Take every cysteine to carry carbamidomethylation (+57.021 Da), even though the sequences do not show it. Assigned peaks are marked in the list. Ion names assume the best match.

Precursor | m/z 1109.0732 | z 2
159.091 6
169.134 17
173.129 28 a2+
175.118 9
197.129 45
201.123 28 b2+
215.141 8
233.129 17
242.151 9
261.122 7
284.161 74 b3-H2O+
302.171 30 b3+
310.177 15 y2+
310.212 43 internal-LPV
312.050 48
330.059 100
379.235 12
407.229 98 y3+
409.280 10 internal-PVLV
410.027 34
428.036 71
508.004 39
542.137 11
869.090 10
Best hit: SITLPVLVMQGDDDQVVPYK (low)
Neutral mass: 2216.132 Da

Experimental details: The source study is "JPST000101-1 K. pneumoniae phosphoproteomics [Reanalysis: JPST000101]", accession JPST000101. The sample was taken from Klebsiella pneumoniae. Conditions of this sample: extract: phosphopeptide enrichment. The peptides result from digestion with trypsin. Measured on TripleTOF 5600.